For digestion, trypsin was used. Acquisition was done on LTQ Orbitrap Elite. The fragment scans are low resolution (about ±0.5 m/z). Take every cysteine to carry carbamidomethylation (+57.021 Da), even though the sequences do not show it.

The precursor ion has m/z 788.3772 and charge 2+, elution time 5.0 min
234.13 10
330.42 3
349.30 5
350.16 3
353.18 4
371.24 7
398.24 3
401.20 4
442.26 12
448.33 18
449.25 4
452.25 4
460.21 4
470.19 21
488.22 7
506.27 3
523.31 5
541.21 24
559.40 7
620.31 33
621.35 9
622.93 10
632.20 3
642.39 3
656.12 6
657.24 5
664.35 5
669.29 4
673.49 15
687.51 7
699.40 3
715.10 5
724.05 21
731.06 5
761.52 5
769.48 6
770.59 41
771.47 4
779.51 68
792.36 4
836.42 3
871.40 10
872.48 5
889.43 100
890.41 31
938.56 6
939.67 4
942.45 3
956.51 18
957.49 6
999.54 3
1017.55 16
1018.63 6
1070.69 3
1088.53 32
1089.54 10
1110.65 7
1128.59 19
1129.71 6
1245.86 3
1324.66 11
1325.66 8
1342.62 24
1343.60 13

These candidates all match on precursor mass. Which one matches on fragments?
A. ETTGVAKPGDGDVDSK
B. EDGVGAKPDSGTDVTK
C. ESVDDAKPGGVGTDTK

A: ETTGVAKPGDGDVDSK. Ion matches (b and y): 18 for A, 9 for B and 5 for C.

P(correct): 99%
What each peak is: y2 +SK at 234.13, y3 +D at 349.30, y4 +V at 448.33, y6 +GD at 620.31, y8 +GD at 792.36, y9 +P at 889.43, y10 +K at 1017.55, y11 +A at 1088.53, y13++ +GV at 622.93, y14++ +T at 673.49, y15++ +T at 724.05, b5 at 488.22, b6 +A at 559.40, b7 +K at 687.51, b10 +PGD at 956.51, b12 +GD at 1128.59, b14 +VD at 1342.62, y9-H2O at 871.40, y10-H2O at 999.54, y11-H2O at 1070.69, b4-H2O at 371.24, b5-H2O at 470.19, b6-H2O at 541.21, b10-H2O at 938.56, b12-H2O at 1110.65, b14-H2O at 1324.66, a5 at 460.21, parent-H2O++ at 779.51, y4 13C at 449.25, y6 13C at 621.35, y9 13C at 890.41, b10-H2O 13C at 939.67, b10 13C at 957.49, y10 13C at 1018.63, y11 13C at 1089.54, b12 13C at 1129.71, b14 13C at 1343.60